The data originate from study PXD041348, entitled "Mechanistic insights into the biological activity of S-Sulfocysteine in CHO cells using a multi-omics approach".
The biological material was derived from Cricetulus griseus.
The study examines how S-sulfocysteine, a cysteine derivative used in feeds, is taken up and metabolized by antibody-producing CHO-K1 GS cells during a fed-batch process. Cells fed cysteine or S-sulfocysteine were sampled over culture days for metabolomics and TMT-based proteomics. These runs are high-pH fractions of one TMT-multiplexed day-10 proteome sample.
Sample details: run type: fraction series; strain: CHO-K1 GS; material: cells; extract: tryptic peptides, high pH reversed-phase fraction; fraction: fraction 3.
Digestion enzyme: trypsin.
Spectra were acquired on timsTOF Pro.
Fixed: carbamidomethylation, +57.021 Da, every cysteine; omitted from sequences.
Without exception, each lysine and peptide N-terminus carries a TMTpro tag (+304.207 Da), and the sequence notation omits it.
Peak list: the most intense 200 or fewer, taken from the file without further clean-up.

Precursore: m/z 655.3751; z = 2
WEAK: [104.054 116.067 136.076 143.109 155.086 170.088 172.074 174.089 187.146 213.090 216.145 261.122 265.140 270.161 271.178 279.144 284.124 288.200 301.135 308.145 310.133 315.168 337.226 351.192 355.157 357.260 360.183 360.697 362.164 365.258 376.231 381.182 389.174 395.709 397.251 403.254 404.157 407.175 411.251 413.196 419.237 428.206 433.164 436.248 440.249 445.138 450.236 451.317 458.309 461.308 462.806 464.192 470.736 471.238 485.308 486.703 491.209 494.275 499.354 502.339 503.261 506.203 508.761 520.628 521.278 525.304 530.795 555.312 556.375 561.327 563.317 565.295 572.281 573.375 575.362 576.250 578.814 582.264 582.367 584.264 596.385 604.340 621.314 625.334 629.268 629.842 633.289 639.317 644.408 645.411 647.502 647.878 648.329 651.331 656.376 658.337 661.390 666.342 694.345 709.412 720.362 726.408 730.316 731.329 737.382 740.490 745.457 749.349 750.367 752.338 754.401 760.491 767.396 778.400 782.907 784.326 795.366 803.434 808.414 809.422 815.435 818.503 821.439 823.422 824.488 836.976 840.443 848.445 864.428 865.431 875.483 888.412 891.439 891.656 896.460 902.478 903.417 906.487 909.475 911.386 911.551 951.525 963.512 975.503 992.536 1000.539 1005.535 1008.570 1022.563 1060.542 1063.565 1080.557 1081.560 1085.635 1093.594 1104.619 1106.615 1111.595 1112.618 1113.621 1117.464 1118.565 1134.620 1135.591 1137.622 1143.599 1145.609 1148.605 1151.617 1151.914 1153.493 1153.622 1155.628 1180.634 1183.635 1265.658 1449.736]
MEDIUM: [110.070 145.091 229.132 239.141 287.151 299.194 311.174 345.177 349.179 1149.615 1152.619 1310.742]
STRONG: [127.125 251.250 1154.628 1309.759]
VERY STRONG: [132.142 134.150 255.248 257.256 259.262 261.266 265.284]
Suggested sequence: METAATLLR (very likely)
Modified residues: only the fixed ones
Share of listed intensity explained: 20%
Backbone bonds with an ion: 7 of 8
Order not fixed by the main ion series: L8-R9
Assignments:
104.054 → imm. M
127.125 → reporter ion
132.142 → reporter ion
134.150 → reporter ion
271.178 → y2-NH3
288.200 → y2
436.248 → b1
485.308 → y4-NH3
502.339 → y4
565.295 → b2
573.375 → y5
644.408 → y6
645.411 → y6 isotope
648.329 → b3-H2O
666.342 → b3
737.382 → b4
745.457 → y7
808.414 → b5
809.422 → b5 isotope
891.439 → b6-H2O
909.475 → b6
1022.563 → b7